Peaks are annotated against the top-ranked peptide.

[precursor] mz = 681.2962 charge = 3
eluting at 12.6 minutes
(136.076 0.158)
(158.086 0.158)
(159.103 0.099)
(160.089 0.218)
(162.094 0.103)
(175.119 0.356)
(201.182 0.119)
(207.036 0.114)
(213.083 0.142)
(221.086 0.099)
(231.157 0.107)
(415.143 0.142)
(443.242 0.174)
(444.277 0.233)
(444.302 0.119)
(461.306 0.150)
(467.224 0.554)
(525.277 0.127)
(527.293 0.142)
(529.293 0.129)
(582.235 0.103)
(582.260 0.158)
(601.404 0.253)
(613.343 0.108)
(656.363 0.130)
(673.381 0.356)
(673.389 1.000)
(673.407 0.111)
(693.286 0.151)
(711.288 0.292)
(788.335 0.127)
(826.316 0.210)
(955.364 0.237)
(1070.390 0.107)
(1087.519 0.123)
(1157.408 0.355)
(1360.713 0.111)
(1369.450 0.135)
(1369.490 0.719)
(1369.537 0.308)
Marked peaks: 175.119 = y1 +R | 467.224 = y3 +YE | 582.260 = y4 +D | 711.288 = y5 +E | 826.316 = y6 +D | 955.364 = y7 +E | 1070.390 = y8 +D | 1157.408 = y9 +S | 1369.490 = y11 +PD | 461.306 = b1 +(+304.21)-R | 231.157 = b1 2+ | 673.389 = b3 +PD | 443.242 = b5 2+ +PD | 1087.519 = b7 +SD | 788.335 = b11 2+ | 693.286 = y5-H2O | 656.363 = b3-NH3 | 415.143 = internal DPDS | 136.076 = immonium Y
Match: (+304.21)-RPDPDSDEDEDYER (prob. 99%)
Mods: an iTRAQ 8-plex tag on the N-terminus
Formula: C76[13C]7H124N23[15N]O36
Calculated monoisotopic mass: 2040.8815 Da
Mass error: -7.2 ppm
Matched intensity: 62%
Cleavages seen: 10 of 13
Source protein: Splicing factor 45 (Rbm17, Q8JZX4)

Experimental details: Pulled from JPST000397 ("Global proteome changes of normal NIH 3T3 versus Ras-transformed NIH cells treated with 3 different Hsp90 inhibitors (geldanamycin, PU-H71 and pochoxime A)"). Species sampled: Mus musculus. Sample conditions: material: cultured fibroblast cells; time: 24 h treatment; medium: DMEM with 10% fetal bovine serum; mixed in run: normal NIH-3T3 and Ras-transformed NIH-3T3 cells treated with vehicle (DMSO), geldanamycin, PU-H71 or pochoxime A. Protein digestion was performed with trypsin. Run on TripleTOF 5600.